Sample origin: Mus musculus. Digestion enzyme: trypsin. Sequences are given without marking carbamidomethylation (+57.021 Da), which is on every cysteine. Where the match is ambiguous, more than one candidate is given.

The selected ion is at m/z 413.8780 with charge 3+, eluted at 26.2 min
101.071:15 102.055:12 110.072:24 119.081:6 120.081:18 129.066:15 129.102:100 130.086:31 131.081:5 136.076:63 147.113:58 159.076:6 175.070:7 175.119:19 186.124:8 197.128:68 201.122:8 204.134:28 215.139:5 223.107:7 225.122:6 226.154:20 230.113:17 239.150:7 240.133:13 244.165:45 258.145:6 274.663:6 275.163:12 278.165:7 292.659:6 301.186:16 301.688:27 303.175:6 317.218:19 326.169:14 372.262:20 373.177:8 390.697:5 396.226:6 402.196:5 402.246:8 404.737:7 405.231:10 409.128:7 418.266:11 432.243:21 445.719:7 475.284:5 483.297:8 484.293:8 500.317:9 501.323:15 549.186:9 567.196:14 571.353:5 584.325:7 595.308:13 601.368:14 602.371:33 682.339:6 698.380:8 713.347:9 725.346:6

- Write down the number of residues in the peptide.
  11 residues in total.

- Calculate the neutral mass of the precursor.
  First m/z − 1.00728, then × 3: 1238.612 Da.

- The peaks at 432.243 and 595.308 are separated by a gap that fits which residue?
  Taking the difference yields 163.065, in agreement with tyrosine (Y), residue mass 163.063.

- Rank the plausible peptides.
  KKDEGSYDLGK
Estimated confidence: 99%
Close rivals: none found

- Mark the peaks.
  y1 at 147.113; y2 at 204.134; y3 at 317.218; y4 at 432.243; y5 at 595.308; y6 at 682.339; b2++ at 129.102; y1-NH3 at 130.086; y2-H2O at 186.124; imm. E at 102.055; imm. Y at 136.076